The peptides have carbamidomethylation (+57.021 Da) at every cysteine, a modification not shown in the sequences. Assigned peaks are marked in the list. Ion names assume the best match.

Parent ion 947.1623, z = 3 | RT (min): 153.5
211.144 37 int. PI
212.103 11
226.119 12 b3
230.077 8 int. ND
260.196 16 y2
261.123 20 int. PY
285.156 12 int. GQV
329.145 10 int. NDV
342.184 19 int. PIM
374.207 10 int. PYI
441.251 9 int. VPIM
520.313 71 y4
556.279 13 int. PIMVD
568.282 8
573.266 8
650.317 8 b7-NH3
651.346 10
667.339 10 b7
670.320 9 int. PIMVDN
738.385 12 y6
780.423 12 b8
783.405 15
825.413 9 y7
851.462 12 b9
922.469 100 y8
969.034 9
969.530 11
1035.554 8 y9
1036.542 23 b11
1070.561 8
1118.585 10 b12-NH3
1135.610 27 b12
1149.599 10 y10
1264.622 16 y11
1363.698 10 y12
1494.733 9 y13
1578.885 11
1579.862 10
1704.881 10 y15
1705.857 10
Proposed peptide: GPALNDVLAGQVPIMVDNLPSSMPYIK
Confidence: very high, 99%
Mods: none | Chemical formula: C127H207N31O38S2 | Calculated monoisotopic mass: 2838.4660 Da | Mass error: -0.3 ppm | Intensity explained: 83% | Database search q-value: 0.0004 | From protein: Extra-cytoplasmic Solute Receptor protein (bug, Q1LR19) | Position in protein: 190-216 | Order not shown by the fragments: G1-A3, L4-V7, G10-Q11, P13-I14, S22-M23, P24-Y25, I26-K27

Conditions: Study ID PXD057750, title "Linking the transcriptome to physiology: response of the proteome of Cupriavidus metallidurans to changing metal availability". organism=Cupriavidus metallidurans CH34. Sample details: medium: Tris-buffered mineral salt medium with sodium gluconate. Proteolytic enzyme: trypsin. MS/MS on Orbitrap Exploris 480, fragmentation by HCD.